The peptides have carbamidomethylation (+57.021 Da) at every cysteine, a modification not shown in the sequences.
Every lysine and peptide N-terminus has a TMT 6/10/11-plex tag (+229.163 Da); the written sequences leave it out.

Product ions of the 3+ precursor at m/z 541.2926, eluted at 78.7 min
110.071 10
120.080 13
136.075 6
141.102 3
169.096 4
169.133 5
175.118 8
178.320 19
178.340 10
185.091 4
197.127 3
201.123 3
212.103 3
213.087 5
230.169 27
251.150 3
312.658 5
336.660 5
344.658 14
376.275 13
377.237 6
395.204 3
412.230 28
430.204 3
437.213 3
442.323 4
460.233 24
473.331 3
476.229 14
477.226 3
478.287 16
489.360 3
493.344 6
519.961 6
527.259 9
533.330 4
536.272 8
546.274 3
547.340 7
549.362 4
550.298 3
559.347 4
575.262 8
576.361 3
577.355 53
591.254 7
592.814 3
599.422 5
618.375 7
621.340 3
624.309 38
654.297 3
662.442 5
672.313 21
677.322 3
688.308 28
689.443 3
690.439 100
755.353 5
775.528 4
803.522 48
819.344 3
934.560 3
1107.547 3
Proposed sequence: FTVLLMPN(deam)GPM(ox)R
Confidence in the match: 0.80
Other candidates: FTVLLM(ox)PN(deam)GPMR [0.15]
Taxon: Homo sapiens
Precursor neutral mass: 1620.856 Da
Ions assigned, taking the likeliest candidate: 175.118 y1 +R; 476.229 y4 +GPM(ox); 591.254 y5 +N(deam); 688.308 y6 +P; 344.658 y6++; 819.344 y7 +M; 377.237 b1 +F; 478.287 b2 +T; 577.355 b3 +V; 690.439 b4 +L; 803.522 b5 +L; 934.560 b6 +M; 412.230 y4-CH4SO; 527.259 y5-CH4SO; 624.309 y6-CH4SO; 312.658 y6-CH4SO++; 755.353 y7-CH4SO; 559.347 b3-H2O; 549.362 a3; 662.442 a4; 775.528 a5; 519.961 parent-CH4SO+++; 185.091 PN(deam)-CO internal; 201.123 TV internal; 213.087 PN(deam) internal; 120.080 immonium F; 230.169 tag ion

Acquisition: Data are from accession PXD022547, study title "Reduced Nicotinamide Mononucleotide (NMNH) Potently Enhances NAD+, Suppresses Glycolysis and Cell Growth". Derived from Homo sapiens. Experimental condition: material: cultured cells. Digestion of the proteins employed trypsin. These are HCD spectra acquired on Orbitrap Fusion Lumos.